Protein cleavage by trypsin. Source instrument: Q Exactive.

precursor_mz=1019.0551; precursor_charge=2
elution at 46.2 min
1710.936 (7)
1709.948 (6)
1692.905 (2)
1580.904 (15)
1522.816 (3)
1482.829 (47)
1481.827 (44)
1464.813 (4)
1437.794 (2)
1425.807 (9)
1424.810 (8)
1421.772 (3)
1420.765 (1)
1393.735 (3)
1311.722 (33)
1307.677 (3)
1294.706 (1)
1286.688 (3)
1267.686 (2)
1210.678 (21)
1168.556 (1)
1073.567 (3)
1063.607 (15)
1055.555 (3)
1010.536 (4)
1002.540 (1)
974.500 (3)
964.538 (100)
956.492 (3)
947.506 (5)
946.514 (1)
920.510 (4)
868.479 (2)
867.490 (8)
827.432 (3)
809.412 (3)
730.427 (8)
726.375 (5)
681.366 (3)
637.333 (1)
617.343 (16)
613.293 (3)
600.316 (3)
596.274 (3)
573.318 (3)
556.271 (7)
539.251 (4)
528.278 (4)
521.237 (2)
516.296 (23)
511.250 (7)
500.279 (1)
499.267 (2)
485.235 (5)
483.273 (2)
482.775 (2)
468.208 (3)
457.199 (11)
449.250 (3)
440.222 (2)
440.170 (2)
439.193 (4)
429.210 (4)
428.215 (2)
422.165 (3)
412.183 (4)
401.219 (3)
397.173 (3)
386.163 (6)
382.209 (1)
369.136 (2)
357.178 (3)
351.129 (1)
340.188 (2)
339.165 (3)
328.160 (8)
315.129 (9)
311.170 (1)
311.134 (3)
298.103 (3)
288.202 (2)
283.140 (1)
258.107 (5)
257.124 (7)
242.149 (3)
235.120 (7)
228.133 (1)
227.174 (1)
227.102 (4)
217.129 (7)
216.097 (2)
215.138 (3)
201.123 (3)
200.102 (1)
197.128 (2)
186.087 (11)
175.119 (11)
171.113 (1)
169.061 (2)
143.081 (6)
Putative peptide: no confident match
Measured neutral mass: 2036.096 Da